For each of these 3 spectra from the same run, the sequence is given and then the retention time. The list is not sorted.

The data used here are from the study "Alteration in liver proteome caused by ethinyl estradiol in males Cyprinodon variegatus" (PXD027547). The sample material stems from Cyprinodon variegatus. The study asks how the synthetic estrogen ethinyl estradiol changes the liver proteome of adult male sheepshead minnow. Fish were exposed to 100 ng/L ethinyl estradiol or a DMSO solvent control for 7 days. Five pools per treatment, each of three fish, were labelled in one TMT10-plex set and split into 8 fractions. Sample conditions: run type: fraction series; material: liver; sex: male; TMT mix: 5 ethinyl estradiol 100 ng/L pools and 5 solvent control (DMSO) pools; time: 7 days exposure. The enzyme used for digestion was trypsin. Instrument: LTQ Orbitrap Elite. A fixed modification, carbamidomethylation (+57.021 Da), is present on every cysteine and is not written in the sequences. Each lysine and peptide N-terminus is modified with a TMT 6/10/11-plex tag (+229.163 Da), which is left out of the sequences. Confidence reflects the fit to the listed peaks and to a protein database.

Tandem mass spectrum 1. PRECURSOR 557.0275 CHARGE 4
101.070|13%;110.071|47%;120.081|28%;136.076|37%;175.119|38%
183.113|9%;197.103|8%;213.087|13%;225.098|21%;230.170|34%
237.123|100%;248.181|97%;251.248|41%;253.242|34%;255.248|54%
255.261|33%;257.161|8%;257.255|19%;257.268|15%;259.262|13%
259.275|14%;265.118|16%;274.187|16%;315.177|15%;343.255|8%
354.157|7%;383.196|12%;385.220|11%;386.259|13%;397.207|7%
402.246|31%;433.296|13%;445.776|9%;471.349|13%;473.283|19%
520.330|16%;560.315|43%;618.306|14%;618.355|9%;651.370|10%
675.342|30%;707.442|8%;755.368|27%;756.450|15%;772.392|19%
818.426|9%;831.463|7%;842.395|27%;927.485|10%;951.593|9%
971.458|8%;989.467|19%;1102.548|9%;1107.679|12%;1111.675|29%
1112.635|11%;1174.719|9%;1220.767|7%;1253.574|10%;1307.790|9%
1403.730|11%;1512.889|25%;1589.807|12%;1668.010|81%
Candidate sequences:
  TYFSHWSDLSPDSAQVR: 0.99
Fragment assignments: Imm-Q (101.070), Imm-H (110.071), Imm-F (120.081), Imm-Y (136.076), y1 (175.119), whole tag (230.170), y2-NH3 (257.161), y2 (274.187), y3-NH3 (385.220), y3 (402.246), y4 (473.283), y5 (560.315), y6 (675.342), y7-NH3 (755.368), y7 (772.392), y8-NH3 (842.395), b8 (1253.574)
Recorded at 96.9 min

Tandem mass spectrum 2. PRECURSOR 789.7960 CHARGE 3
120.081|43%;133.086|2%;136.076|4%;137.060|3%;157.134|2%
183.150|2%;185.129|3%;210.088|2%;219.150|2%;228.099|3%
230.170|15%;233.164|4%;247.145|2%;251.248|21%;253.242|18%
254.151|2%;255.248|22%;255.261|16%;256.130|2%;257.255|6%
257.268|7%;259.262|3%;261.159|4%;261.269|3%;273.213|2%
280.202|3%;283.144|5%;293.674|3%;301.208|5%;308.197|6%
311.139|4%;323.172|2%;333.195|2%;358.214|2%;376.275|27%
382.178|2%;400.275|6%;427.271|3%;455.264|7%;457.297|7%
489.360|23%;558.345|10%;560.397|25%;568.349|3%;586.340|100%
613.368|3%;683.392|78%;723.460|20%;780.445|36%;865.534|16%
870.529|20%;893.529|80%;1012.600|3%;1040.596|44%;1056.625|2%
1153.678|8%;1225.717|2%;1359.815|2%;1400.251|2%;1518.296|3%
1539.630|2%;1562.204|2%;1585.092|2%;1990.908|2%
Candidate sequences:
  AVGEPPLFLASSVFYAIK: 0.99
Fragment assignments: Imm-F (120.081), Imm-Y (136.076), int LA-CO (157.134), int LA (185.129), int VF-CO (219.150), whole tag (230.170), int LF-CO (233.164), int VF (247.145), int LF (261.159), a1 (273.213), int FY-CO (283.144), b1 (301.208), int PPL (308.197), int FY (311.139), int PLF (358.214), y1 (376.275), int FYA (382.178), b2 (400.275), int PPLF (455.264), b3 (457.297), y2 (489.360), a4 (558.345), y3 (560.397), int PPLFL (568.349), b4 (586.340), b5 (683.392), y4 (723.460), b6 (780.445), a7 (865.534), y5 (870.529), b7 (893.529), a8 (1012.600), b8 (1040.596), y7 (1056.625), b9 (1153.678)
Recorded at 207.1 min

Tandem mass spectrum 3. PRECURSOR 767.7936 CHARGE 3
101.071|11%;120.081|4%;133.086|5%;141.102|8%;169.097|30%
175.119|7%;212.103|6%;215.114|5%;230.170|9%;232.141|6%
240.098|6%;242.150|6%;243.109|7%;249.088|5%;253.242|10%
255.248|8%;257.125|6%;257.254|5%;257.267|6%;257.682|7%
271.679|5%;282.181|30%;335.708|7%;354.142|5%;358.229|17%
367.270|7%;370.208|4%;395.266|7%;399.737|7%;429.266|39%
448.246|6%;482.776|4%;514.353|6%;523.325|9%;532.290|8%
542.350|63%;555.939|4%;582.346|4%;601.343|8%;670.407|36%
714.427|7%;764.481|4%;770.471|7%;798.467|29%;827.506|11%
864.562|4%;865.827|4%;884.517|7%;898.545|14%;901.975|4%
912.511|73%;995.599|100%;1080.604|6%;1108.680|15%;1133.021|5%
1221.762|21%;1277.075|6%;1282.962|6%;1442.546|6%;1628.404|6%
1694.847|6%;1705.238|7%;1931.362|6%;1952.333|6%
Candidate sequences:
  QAIQQNPALLPALLQQLGR: 0.99
Fragment assignments: Imm-Q (101.071), int PA-CO (141.102), int PA (169.097), y1 (175.119), int NP (212.103), y2-NH3 (215.114), whole tag (230.170), y2 (232.141), int IQ (242.150), int QN (243.109), int QQ (257.125), int PAL (282.181), b1 (358.229), int IQQ (370.208), int PALL (395.266), b2 (429.266), a3 (514.353), int PALLQ (523.325), b3 (542.350), y5 (601.343), b4 (670.407), y6 (714.427), a5 (770.471), b5 (798.467), y7 (827.506), a6 (884.517), y8 (898.545), b6 (912.511), y9 (995.599), b8 (1080.604), y10 (1108.680), y11 (1221.762)
Recorded at 174.2 min